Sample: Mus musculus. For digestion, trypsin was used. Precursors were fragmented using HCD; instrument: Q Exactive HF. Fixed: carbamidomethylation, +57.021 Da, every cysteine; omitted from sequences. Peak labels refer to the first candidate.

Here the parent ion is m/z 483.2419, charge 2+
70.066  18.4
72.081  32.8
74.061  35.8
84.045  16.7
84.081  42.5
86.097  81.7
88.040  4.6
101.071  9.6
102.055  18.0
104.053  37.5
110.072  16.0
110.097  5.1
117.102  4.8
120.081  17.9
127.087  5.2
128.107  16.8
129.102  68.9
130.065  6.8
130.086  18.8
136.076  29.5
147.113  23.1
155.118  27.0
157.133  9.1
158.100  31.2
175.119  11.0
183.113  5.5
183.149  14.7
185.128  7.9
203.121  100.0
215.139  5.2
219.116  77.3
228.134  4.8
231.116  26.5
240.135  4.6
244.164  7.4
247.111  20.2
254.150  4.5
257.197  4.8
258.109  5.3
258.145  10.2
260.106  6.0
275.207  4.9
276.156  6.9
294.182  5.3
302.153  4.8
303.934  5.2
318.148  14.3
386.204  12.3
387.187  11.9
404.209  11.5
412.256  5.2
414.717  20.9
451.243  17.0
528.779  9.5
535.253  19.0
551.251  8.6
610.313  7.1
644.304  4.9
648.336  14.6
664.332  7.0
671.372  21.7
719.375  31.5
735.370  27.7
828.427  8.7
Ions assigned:
imm(V)	72.081
imm(E-H2O)	84.045
imm(K-NH3)	84.081
imm(L/I)	86.097
imm(Q)	101.071
imm(E)	102.055
imm(M)	104.053
y1-H2O	129.102
y1-NH3	130.086
y1	147.113
b2-CH4SO	183.113
a2	219.116
b2	247.111
b3-CH4SO	254.150
y2-H2O	258.145
y2	276.156
b3	318.148
y3-H2O	386.204
y3-NH3	387.187
y3	404.209
parent-CH4SO^2	451.243
y4	535.253
y5	648.336
y6	719.375
Peptide call: M[+15.9949]VALMQEK - high, 85% or MVALM[+15.9949]QEK - very low, 15%
Positional isomers that this scan does not fully resolve.
Mods: oxidation on M1; Calculated mass: 964.4722 Da; Precursor error: -3.0 ppm; Matched intensity: 52%; Cleavages seen: 6 of 7; Measured neutral mass: 964.469 Da; Order taken from the database: M1-V2